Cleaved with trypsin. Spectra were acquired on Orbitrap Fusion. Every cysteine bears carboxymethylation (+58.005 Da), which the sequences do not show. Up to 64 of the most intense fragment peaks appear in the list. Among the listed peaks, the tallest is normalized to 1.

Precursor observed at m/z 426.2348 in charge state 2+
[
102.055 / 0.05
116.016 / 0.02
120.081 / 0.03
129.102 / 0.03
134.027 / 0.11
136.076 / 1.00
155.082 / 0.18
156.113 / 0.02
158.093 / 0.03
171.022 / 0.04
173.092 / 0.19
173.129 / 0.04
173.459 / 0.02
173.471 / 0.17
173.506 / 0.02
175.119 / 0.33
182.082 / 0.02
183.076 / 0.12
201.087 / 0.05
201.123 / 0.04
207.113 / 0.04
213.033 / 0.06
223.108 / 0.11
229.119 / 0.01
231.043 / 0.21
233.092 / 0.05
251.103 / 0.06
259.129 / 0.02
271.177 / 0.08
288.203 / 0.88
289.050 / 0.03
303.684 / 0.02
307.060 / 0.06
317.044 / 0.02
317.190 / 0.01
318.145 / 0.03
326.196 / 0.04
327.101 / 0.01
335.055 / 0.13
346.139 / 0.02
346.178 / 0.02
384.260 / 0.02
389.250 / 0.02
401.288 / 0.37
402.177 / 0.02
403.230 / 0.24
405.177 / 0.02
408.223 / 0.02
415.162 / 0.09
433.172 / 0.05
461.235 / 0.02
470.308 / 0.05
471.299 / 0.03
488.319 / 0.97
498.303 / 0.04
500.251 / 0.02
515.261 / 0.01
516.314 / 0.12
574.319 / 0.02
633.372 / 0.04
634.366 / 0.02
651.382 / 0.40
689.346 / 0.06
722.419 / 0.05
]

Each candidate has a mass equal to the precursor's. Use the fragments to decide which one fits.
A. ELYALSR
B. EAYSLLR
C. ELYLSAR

B, that is, EAYSLLR.

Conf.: 99%
Assignments: 102.055 = a1; 136.076 = immonium Y; 158.093 = y1-NH3; 173.092 = a2; 173.129 = internal-SL-CO; 175.119 = y1; 183.076 = b2-H2O; 201.087 = b2; 201.123 = internal-SL; 223.108 = internal-YS-CO; 233.092 = internal-YS-H2O; 251.103 = internal-YS; 271.177 = y2-NH3; 288.203 = y2; 317.190 = y5-H2O 2+; 326.196 = y5 2+; 346.139 = b3-H2O; 384.260 = y3-NH3; 401.288 = y3; 433.172 = b4-H2O; 470.308 = y4-H2O; 488.319 = y4; 633.372 = y5-H2O; 651.382 = y5; 722.419 = y6